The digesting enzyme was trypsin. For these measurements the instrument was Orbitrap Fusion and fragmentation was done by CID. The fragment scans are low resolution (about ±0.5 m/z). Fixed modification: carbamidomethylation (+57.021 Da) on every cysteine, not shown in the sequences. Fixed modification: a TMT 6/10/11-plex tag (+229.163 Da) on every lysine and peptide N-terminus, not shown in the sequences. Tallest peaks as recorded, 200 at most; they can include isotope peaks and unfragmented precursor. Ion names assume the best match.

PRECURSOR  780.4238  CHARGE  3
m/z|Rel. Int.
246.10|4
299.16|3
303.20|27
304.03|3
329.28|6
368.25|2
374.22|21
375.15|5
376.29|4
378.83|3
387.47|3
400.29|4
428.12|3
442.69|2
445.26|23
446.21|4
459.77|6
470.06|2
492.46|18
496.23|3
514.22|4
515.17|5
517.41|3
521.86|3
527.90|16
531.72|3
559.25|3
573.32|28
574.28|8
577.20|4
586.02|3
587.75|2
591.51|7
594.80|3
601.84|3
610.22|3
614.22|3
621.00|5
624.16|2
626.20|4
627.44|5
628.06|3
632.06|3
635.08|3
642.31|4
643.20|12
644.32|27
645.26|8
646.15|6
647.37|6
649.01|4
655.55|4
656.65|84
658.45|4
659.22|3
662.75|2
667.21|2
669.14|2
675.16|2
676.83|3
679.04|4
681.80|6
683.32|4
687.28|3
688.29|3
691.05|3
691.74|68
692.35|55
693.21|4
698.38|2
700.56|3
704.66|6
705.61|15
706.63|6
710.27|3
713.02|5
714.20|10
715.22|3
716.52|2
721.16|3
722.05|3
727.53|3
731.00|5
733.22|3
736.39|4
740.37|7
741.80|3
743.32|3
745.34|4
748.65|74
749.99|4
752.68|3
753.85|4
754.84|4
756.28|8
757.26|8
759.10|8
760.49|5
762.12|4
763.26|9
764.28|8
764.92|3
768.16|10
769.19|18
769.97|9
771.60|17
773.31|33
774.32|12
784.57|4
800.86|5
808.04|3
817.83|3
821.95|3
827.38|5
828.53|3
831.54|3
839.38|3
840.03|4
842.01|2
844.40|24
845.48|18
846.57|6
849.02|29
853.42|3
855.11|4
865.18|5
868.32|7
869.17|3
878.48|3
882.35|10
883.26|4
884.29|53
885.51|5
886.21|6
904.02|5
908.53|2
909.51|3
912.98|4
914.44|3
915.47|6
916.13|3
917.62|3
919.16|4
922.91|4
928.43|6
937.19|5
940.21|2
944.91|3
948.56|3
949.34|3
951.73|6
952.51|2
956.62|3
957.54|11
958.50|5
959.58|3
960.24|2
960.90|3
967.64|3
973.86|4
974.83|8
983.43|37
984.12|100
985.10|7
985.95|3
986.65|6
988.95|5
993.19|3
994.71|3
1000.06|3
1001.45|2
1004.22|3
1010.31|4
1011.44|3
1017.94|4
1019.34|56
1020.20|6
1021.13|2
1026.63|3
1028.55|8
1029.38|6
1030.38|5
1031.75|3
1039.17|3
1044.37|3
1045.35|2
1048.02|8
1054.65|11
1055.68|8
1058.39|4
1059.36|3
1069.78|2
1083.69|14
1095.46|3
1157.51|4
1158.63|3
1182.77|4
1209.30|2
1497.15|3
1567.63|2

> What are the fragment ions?
246.10 (y2 +AR), 303.20 (y3 +G), 374.22 (y4 +A), 445.26 (y5 +A), 573.32 (y6 +Q), 644.32 (y7 +A), 773.31 (y8 +E), 844.40 (y9 +A), 957.54 (y10 +L), 1028.55 (y11 +A), 1157.51 (y12 +E), 492.46 (b8(2+)), 1054.65 (b9 +A), 527.90 (b9(2+)), 656.65 (b11(2+) +QE), 691.74 (b12(2+) +A), 748.65 (b13(2+) +L), 884.29 (b16(2+) +AEA), 1019.34 (b19(2+) +QAA), 643.20 (y13(2+) or b5), 756.28 (b6 or y8-17), 983.43 (b18(2+) or b8), 375.15 (y4 13C), 446.21 (y5 13C), 574.28 (y6 13C), 645.26 (y7 13C), 774.32 (y8 13C), 958.50 (y10 13C), 1029.38 (y11 13C), 1055.68 (b9 13C), 1158.63 (y12 13C)

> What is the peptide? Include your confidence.
AAAAELQVAQEALAEAQAAGAR, 0.99

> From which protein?
ATP-dependent rRNA helicase RRP3 (PAPYR_2533, A0ABQ8URX5), residues 2102 to 2123.